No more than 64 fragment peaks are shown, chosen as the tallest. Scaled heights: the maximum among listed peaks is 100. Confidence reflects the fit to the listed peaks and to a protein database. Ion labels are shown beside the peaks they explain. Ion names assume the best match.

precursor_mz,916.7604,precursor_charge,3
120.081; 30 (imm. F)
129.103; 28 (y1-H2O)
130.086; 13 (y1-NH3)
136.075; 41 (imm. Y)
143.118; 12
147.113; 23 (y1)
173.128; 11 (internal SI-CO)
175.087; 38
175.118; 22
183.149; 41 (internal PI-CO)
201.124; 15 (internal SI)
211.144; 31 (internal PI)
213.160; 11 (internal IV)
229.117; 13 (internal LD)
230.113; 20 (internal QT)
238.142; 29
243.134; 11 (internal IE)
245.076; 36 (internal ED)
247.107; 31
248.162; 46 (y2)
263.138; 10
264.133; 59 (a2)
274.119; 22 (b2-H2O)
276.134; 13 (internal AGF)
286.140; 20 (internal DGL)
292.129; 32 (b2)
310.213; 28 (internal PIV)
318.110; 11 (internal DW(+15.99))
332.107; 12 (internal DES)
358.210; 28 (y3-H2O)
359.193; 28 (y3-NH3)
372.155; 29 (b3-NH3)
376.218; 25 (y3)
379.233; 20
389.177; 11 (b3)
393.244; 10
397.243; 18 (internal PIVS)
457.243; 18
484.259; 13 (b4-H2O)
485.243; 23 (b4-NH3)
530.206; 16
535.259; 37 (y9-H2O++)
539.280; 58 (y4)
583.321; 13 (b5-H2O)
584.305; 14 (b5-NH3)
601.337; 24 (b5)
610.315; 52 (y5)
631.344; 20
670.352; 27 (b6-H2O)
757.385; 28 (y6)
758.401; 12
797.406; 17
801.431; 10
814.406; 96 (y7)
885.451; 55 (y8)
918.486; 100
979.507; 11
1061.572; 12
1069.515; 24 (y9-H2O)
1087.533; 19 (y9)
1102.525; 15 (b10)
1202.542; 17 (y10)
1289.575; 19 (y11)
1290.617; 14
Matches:
  QYPIVSIEDGLDESDW(+15.99)AGFAYQTK [90%]
Monoisotopic mass: 2747.2603 Da
Precursor error: -0.3 ppm
Bond coverage: 15 of 23
Precursor neutral mass: 2747.259 Da
Order taken from the database: Q1-Y2, I4-V5, S6-G10, L11-E13

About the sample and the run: Protein cleavage by trypsin. Acquired on Q Exactive with HCD.